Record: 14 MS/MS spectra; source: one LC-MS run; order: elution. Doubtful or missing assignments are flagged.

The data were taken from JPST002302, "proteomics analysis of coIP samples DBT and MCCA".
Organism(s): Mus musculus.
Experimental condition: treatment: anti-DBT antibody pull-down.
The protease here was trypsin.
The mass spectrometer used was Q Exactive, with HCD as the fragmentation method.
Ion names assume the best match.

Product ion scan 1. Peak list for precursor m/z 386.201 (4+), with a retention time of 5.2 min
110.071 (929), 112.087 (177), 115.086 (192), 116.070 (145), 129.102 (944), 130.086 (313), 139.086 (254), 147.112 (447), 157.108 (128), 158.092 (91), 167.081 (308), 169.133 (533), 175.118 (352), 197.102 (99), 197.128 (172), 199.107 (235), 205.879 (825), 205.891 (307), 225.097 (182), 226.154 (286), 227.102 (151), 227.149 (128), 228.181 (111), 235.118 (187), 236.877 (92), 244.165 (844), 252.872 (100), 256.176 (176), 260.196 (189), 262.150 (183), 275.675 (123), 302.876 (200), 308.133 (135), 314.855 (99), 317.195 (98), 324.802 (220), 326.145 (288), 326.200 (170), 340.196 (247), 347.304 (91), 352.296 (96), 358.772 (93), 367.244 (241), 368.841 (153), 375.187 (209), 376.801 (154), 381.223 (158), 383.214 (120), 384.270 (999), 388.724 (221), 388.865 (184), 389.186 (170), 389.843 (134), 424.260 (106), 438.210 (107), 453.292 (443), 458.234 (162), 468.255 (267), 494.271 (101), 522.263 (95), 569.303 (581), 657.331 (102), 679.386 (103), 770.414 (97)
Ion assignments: y1 +K 147.112; y2 +P 244.165; y3 +H 381.223; y4 +S 468.255; y5 +T 569.303; y7(2+) +PV 383.214; b2 +RV 256.176; b3 +K 384.270; b6(2+) +S[Phospho]PE 389.186; y1-18 129.102; y1-17 130.086; y2-18 226.154; b3-17 367.244; b4-98 453.292; b4-98(2+) 227.149; b5-98(2+) 275.675; b6-98 679.386; b6-98(2+) 340.196; b7-98(2+) 388.724; a2 228.181; int PV-28 169.133; int SH-28 197.102; int PV 197.128; int PE-28 199.107; int SH 225.097; int PE 227.102; int HP 235.118; int TSH-18 308.133; int TSH 326.145; int PVTSH 522.263; imm. H 110.071; imm. R-17 112.087
Putative IDs: {"RVKS[Phospho]PEPVTSHPK": "99%"}
Source protein: Titin (Ttn, A2ASS6) | Neutral mass: 1540.775 Da

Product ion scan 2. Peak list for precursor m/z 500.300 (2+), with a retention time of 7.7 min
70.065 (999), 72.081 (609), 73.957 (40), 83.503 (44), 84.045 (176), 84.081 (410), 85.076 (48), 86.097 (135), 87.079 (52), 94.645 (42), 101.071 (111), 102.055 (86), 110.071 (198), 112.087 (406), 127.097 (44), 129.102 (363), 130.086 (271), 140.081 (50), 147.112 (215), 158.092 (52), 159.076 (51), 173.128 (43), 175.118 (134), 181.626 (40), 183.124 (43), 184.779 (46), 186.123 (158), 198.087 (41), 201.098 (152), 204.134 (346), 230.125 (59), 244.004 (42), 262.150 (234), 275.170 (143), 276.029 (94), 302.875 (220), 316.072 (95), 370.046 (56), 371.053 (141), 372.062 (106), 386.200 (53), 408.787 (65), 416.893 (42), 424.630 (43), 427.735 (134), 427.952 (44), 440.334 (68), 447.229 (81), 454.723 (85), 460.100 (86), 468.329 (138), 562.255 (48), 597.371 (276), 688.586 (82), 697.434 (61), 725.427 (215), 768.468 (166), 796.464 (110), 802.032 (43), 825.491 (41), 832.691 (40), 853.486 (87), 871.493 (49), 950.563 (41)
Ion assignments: y1 +K 147.112; y2 +G 204.134; y3 +A 275.170; b4 468.329; b5 +Q[Deamidated] 597.371; b6 +Q 725.427; b7 +A 796.464; b8 +G 853.486; y1-18 129.102; y1-17 130.086; y2-18 186.123; y4-17 386.200; a4 440.334; a6 697.434; a7 768.468; a8 825.491; imm. V 72.081; imm. Q-17 84.045; imm. K-17 84.081; imm. L/I 86.097; imm. Q 101.071; imm. R-17 112.087
Putative IDs: {"RLVVQ[Deamidated]QAGK": "98%"}
Source protein: Obscurin (Obscn, A2AAJ9) | Neutral mass: 998.585 Da

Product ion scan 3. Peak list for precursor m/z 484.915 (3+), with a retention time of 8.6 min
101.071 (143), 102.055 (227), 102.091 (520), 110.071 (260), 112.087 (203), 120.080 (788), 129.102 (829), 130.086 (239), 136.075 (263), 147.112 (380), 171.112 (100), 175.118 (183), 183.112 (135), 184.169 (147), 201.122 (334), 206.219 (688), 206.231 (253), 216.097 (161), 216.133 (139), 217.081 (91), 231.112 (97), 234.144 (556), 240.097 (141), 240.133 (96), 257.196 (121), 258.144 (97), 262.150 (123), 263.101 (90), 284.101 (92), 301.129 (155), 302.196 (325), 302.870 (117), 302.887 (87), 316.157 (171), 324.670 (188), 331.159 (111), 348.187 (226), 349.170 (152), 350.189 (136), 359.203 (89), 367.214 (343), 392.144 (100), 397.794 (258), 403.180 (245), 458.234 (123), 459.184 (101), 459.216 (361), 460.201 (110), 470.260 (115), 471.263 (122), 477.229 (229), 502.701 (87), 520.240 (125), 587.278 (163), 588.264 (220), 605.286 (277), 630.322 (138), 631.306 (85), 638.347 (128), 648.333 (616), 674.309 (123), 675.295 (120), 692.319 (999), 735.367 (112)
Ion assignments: y1 +K 147.112; y2 +S 234.144; y3 +N[Deamidated] 349.170; y4 +Q 477.229; y5 +Q 605.286; y6 +S 692.319; b2 +KK 257.196; b2(2+) 129.102; b5 +EFD 648.333; b5(2+) 324.670; y1-17 130.086; y2-18 216.133; y3-18 331.159; y4-18 459.216; y4-17 460.201; y5-18 587.278; y5-17 588.264; y6-18 674.309; y6-17 675.295; b5-18 630.322; b5-17 631.306; b5-17(2+) 316.157; int IS-18 183.112; int IS 201.122; int SQ 216.097; int KE-18 240.133; int KE 258.144; int FD 263.101; int EFD 392.144; int SQQN[Deamidated] 459.184; int KEFD 520.240; imm. Q 101.071; imm. E 102.055; imm. F 120.080
Putative IDs: {"KKEFDISQQN[Deamidated]SK": "65%", "KKEFDISQQ[Deamidated]NSK": "30%"}
Source protein: Myosin-6 (Myh6, Q02566) | Neutral mass: 1451.723 Da

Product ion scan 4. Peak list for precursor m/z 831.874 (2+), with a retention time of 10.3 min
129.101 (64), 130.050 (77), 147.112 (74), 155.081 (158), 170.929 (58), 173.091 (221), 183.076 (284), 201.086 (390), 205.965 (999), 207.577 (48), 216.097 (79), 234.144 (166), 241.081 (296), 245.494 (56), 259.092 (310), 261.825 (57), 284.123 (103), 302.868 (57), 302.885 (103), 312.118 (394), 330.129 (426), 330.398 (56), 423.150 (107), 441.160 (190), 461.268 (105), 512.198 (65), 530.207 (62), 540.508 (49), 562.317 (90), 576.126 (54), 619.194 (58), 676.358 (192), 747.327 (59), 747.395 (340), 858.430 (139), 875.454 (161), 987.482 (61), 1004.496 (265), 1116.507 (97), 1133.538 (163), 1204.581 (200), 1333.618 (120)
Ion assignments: y1 +K 147.112; y2 +S 234.144; y4 +NL 461.268; y5 +T 562.317; y6 +N 676.358; y7 +A 747.395; y8 +Q 875.454; y9 +E 1004.496; y10 +E 1133.538; y11 +A 1204.581; y12 +E 1333.618; b2 +Q[Deamidated]A 201.086; b3 +E 330.129; b5 +EA 530.207; y1-18 129.101; y8-17 858.430; y10-17 1116.507; b2-18 183.076; b3-18 312.118; b4-18 441.160; b5-18 512.198; a2 173.091; int NT 216.097; int EE-18 241.081; int EE 259.092
Putative IDs: {"Q[Deamidated]AEEAEEQANTNLSK": "99%"}
Neutral mass: 1661.733 Da

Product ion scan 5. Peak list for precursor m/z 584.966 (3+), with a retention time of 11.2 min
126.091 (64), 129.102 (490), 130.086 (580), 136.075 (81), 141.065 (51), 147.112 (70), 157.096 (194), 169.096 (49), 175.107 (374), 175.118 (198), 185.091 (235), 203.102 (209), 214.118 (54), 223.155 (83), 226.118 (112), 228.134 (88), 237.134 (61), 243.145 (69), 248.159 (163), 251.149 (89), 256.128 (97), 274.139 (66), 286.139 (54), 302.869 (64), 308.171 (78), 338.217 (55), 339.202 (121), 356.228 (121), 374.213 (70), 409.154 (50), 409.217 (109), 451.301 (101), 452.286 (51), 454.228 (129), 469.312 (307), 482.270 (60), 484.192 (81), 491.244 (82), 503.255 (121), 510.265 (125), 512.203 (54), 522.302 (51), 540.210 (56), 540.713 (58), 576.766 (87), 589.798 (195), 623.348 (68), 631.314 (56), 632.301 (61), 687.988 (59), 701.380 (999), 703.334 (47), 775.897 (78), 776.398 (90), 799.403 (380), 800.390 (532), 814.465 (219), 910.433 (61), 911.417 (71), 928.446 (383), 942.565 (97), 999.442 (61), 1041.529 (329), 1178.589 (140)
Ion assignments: y1 +R 175.118; y3 +QA 374.213; y4 +E 503.255; y5 +Q[Deamidated] 632.301; y6 +A 703.334; y7 +P 800.390; y8 +Q 928.446; y9 +I 1041.529; y10 +H 1178.589; y10(2+) 589.798; y14(2+) 775.897; b2 +TT 203.102; y8-18 910.433; y8-17 911.417; b2-18 185.091; b3-18 286.139; a2 175.107; int TTA-18 256.128; int TTA 274.139; int AVH 308.171; int IQP 339.202; int TAVH 409.217; y14(2+) M+1 776.398
Putative IDs: {"TTTTAVHIQPAQ[Deamidated]EQAR": "90%", "TTTTAVHIQ[Deamidated]PAQEQAR": "5%"}
Source protein: Titin (Ttn, A2ASS6) | Neutral mass: 1751.876 Da

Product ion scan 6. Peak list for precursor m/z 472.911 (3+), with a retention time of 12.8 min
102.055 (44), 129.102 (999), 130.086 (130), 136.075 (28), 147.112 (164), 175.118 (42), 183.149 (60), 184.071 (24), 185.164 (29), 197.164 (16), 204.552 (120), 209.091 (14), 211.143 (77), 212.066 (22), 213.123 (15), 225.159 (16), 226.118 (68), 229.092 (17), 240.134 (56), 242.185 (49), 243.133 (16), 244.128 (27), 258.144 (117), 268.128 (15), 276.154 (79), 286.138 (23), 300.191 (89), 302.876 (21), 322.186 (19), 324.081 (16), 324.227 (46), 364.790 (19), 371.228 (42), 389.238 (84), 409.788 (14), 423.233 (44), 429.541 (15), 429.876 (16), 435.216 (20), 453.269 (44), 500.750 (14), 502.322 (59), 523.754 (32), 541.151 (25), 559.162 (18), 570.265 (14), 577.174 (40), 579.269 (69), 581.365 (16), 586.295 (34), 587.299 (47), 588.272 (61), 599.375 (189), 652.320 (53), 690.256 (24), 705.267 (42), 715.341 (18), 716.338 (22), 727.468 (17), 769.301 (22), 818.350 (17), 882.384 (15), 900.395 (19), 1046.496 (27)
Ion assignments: y1 +K 147.112; y2 +E 276.154; y3 +I 389.238; y4 +L 502.322; y5 +P 599.375; y5(2+) 300.191; b7 818.350; y1-18 129.102; y1-17 130.086; y2-18 258.144; y3-18 371.228; y5-18 581.365; int PLI 324.227; int PLIE 453.269; imm. E 102.055
Putative IDs: {"[Carbamidomethyl]-STTELNDPLIEK": "40%"}
Neutral mass: 1415.711 Da

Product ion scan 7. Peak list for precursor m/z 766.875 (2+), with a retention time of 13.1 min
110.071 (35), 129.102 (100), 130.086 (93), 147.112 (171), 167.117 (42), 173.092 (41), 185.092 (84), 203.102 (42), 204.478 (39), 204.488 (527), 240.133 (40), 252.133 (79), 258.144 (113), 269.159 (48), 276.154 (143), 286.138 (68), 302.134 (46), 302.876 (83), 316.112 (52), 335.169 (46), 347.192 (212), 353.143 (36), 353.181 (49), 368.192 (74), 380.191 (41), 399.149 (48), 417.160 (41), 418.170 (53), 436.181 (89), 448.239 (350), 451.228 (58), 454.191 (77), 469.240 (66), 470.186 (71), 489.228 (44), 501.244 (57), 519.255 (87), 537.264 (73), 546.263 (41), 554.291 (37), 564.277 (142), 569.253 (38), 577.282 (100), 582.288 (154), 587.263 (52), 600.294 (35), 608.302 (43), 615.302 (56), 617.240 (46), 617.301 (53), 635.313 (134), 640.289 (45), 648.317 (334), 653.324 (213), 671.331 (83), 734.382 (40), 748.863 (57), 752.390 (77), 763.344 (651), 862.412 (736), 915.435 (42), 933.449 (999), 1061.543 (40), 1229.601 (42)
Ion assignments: y1 +K 147.112; y2 +E 276.154; y3 +A 347.192; y4 +T 448.239; y5 +E 577.282; y6 +A 648.317; y7 +D 763.344; y8 +V 862.412; y9 +A 933.449; y10 +K 1061.543; b6 600.294; b7 +A 671.331; y1-18 129.102; y1-17 130.086; y2-18 258.144; y9-18 915.435; b4-18 353.143; b5-18 454.191; b6-18 582.288; b7-18 653.324; b8-18 752.390; int TA 173.092; int T[Dehydrated]T 185.092; int TT 203.102; int T[Dehydrated]TT 286.138; int AET 302.134; int DAE 316.112; int DAET 417.160
Putative IDs: {"GET[Dehydrated]TTKAVDAETAEK": "30%", "GETT[Dehydrated]TKAVDAETAEK": "30%", "GE[Dehydrated]TTTKAVDAETAEK": "20%"}
Source protein: Immunoglobulin G-binding protein G (spg, P06654) | Neutral mass: 1531.735 Da

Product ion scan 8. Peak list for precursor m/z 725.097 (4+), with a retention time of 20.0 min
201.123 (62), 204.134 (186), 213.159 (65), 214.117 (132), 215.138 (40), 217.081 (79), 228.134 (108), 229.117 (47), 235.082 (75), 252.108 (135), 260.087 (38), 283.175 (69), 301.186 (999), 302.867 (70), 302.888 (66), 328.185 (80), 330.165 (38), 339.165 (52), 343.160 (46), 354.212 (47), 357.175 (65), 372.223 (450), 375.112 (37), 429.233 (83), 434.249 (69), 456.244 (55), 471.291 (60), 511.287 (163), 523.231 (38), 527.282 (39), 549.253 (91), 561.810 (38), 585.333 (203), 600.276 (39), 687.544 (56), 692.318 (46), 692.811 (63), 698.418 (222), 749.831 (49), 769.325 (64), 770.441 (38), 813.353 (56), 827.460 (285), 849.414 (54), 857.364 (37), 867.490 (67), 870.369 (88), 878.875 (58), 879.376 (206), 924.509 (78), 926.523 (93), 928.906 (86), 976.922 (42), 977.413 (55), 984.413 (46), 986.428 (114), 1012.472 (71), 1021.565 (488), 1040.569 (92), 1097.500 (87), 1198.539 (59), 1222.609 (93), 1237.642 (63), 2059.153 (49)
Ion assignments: y2 +GK 204.134; y3 +P 301.186; y4 +A 372.223; y5 +V 471.291; y6 +N 585.333; y7 +I 698.418; y8 +E 827.460; y9 +V 926.523; y10 +N 1040.569; b2 +NH 252.108; b6 769.325; b8 +SQ 984.413; b9 +L 1097.500; b9(2+) 549.253; b10 +T 1198.539; b12(2+) +GQ 692.318; b13(2+) +N[Deamidated] 749.831; b16(2+) +SGD 879.376; b17(2+) +V 928.906; y3-18 283.175; y4-18 354.212; y11-17(2+) 561.810; y12-17 1237.642; b2-17 235.082; b16-18(2+) 870.369; b18-18(2+) 976.922; b18-17(2+) 977.413; int VE-28 201.123; int VN 214.117; int LT 215.138; int IN 228.134; int VE 229.117; int N[Deamidated]SG 260.087; int EIN-18 339.165; int NVE 343.160; int EIN 357.175; int N[Deamidated]SGD 375.112; int NVEI 456.244
Putative IDs: {"NHKEEMSQLTGQN[Deamidated]SGDVNVEINVAPGK picked at isotope +1": "90%"}
Source protein: Keratin, type I cytoskeletal 9 (KRT9, P35527) | Neutral mass: 2896.359 Da (M+1 peak)

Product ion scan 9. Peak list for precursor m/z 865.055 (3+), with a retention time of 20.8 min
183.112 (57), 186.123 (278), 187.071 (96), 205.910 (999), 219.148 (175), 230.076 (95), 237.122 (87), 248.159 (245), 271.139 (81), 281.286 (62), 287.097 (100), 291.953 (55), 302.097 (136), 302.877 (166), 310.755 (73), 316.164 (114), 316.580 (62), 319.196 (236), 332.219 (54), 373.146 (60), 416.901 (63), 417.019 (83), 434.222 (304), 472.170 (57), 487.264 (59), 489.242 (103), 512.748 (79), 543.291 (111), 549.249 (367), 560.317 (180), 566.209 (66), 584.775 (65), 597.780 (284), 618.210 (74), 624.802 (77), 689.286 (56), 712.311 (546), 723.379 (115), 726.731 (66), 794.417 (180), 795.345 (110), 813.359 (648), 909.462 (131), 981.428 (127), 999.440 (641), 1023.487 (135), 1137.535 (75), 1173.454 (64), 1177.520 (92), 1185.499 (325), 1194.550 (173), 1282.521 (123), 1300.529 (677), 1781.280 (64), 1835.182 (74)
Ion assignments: y2 +TK 248.159; y3 +A 319.196; y4 +D 434.222; y5 +D 549.249; y6 +Y 712.311; y7 +T 813.359; y8 +W 999.440; y10 +GE 1185.499; y11 +D 1300.529; b4 560.317; b5 +Y 723.379; b6 +A 794.417; b8 +ND 1023.487; b9 +N 1137.535; b10 +G 1194.550; b10(2+) 597.780; y7-18 795.345; y8-18 981.428; y11-18 1282.521; b4-17 543.291; b10-17 1177.520; int GE 187.071; int ND 230.076; int NGV 271.139; int DNG 287.097; int DGE 302.097
Putative IDs: {"[Carbamidomethyl]-VFKQYANDNGVDGEWTYDDATK": "40%", "VFK[Carbamidomethyl]QYANDNGVDGEWTYDDATK": "35%"}
Neutral mass: 2592.143 Da

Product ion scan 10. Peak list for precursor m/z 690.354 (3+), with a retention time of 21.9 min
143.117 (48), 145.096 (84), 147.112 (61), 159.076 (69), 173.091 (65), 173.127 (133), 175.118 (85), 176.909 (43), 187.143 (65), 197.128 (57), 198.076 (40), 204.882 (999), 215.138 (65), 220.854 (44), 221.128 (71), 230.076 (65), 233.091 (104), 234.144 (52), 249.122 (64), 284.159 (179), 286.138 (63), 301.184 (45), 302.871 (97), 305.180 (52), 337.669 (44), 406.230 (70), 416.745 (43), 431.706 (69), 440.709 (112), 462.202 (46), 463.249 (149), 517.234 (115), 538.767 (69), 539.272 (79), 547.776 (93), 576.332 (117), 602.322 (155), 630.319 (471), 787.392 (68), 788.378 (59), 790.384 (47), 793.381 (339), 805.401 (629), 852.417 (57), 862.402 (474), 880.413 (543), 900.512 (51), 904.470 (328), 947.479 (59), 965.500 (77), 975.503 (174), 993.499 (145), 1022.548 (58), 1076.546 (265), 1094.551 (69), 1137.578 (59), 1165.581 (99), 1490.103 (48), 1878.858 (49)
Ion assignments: y1 +K 147.112; y2 +S 234.144; y3 +A 305.180; y4 +T 406.230; y5 +G 463.249; y6 +L 576.332; y8 +NN[Deamidated] 805.401; y9 +V 904.470; y10 +A 975.503; y11 +T 1076.546; b5 517.234; b6 +L 630.319; b7 +Y 793.381; b8 +S 880.413; b8(2+) 440.709; b9 +I 993.499; b10 +T 1094.551; b10(2+) 547.776; b11 +A 1165.581; y7-17(2+) 337.669; y8-18 787.392; y8-17 788.378; b8-18 862.402; b8-18(2+) 431.706; b10-18(2+) 538.767; a6 602.322; a8 852.417; a9 965.500; int TA-28 145.096; int TG 159.076; int TA 173.091; int IT-28 187.143; int IT-18 197.128; int IT 215.138; int NN[Deamidated] 230.076; int N[Deamidated]LG 286.138; b10-18(2+) M+1 539.272
Putative IDs: {"RSDTGLYSITAVNN[Deamidated]LGTASK": "55%", "RSDTGLYSITAVN[Deamidated]NLGTASK": "40%"}
Source protein: Titin (Ttn, A2ASS6) | Neutral mass: 2068.040 Da

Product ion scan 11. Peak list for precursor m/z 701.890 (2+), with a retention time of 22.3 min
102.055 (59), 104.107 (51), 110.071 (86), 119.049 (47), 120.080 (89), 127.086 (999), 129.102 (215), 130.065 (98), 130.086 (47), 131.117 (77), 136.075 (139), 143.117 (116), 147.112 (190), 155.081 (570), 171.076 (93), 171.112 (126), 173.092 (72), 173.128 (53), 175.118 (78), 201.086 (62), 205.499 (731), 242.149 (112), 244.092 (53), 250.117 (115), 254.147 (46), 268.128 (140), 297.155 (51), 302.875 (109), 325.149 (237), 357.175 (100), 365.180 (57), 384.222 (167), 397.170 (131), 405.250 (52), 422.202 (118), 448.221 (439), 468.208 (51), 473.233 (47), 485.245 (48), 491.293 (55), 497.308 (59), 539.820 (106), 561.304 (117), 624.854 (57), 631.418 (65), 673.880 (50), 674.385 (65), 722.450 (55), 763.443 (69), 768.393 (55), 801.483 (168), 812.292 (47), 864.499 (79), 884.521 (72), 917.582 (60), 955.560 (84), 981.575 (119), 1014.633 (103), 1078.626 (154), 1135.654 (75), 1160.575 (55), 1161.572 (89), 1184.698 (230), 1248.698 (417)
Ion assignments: y1 +K 147.112; y4 +P[Oxidation]GM 448.221; y5 +L 561.304; y6 +I 674.385; y8 +PL 884.521; y9 +P 981.575; y9(2+) 491.293; y10 +P 1078.626; y10(2+) 539.820; y11 +G 1135.654; y12 +P[Oxidation] 1248.698; y12(2+) 624.854; b2 +GP 155.081; b3 +P[Oxidation] 268.128; b4 +G 325.149; b5 +P 422.202; b10 955.560; y1-18 129.102; y1-17 130.086; b3-18 250.117; a2 127.086; a4 297.155; int P[Oxidation]G 171.076; int PP[Oxidation]GP 365.180; int PPPL 405.250; int PPPLIL 631.418
Putative IDs: {"GPP[Oxidation]GPPPLILP[Oxidation]GMK": "45%", "GPP[Oxidation]GPPPLILPGM[Oxidation]K": "30%"}
Neutral mass: 1401.765 Da

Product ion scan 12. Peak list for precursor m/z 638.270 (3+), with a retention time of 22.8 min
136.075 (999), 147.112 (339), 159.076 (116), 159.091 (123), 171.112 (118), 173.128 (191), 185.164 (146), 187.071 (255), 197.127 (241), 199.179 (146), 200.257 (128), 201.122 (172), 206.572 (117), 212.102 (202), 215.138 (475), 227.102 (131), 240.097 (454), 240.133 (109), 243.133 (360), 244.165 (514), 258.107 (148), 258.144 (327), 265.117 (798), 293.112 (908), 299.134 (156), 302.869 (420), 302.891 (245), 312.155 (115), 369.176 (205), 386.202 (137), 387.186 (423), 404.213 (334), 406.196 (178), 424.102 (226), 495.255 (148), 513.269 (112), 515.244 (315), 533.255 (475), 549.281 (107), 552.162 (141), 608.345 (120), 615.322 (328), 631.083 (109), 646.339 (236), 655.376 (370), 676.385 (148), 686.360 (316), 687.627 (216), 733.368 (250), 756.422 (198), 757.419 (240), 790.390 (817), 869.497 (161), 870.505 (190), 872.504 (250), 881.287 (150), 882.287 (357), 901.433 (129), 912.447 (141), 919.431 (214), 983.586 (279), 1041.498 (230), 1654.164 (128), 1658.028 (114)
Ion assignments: y1 +K 147.112; y3 +QE 404.213; y4 +E 533.255; y5 +L 646.339; y6 +S 733.368; y7 +G 790.390; y8 +E 919.431; b3 +LE[Cation:Fe]Q 424.102; b4 +Q 552.162; b7 +VDD 881.287; y2-18 258.144; y3-18 386.202; y3-17 387.186; y4-18 515.244; y8-18 901.433
Putative IDs: {"LEQQVDDLEGSLEQEK + an iron(III) ion in place of three protons (+52.911 Da) (site open)": "90%"}
Neutral mass: 1911.788 Da

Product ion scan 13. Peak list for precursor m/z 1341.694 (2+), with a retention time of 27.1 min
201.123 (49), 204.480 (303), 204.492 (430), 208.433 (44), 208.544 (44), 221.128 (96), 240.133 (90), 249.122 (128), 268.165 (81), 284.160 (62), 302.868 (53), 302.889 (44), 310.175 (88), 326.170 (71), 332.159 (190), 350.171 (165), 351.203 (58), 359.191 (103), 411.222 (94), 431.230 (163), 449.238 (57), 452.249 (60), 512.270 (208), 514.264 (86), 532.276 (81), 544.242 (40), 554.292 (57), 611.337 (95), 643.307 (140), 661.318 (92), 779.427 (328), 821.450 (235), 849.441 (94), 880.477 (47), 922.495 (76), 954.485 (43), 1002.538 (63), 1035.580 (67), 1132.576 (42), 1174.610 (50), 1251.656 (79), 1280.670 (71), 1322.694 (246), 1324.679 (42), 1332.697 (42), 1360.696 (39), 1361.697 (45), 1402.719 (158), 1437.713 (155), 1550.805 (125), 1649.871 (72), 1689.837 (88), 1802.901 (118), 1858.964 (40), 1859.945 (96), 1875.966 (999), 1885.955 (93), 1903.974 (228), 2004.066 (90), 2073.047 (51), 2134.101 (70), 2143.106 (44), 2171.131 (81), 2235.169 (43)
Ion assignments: none made
Putative IDs: no peptide assigned
Neutral mass: 2681.373 Da

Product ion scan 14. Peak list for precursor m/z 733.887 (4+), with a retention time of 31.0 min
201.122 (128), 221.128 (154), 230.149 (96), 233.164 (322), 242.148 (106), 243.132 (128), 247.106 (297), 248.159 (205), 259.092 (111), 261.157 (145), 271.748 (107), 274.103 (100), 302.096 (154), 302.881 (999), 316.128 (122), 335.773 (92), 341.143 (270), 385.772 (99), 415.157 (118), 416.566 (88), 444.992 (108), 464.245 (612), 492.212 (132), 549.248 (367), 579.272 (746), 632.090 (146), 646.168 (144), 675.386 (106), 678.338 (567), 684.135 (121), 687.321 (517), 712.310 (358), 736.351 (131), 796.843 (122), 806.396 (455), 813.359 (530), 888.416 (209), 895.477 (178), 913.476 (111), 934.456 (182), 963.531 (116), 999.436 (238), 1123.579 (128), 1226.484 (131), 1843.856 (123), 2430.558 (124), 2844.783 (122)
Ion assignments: y4 464.245; y5 +D 579.272; y6 +V 678.338; y7 +Q 806.396; y8 +Q 934.456; b2 +FL 261.157; b7 888.416; a2 233.164
Putative IDs: {"FLEQQNQVLQTKWELLQQVDTSTR": "85%"}
Neutral mass: 2931.519 Da